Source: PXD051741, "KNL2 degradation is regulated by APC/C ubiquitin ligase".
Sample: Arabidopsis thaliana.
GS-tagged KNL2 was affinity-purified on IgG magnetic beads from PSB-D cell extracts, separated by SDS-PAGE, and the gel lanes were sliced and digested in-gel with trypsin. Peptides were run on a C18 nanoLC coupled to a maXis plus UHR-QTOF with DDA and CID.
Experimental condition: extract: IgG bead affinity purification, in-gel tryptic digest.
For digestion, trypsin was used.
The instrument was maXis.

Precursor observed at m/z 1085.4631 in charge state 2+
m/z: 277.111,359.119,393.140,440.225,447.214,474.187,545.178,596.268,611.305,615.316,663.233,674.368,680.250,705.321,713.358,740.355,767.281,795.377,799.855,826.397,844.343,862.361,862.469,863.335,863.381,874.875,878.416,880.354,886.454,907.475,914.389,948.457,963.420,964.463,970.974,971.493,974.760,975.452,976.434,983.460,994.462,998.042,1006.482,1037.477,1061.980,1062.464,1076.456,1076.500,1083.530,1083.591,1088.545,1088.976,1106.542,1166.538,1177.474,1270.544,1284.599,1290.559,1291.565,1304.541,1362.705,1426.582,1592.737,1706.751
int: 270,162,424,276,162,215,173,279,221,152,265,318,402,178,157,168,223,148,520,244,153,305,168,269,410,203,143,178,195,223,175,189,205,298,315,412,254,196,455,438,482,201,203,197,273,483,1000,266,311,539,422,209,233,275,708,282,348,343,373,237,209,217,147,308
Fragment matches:
  596.268 y4
  1177.474 y9
  1290.559 y10 +L
  1706.751 y14
  393.140 b3 +NYD
  680.250 b6 +ADT
  767.281 b7 +S
  862.361 b8-H2O
  863.335 b8-NH3
  1076.456 prec-H2O++
  1291.565 y10 M+1
Proposed sequence: NYDADTSILDDFGFYEER (confidence 90%)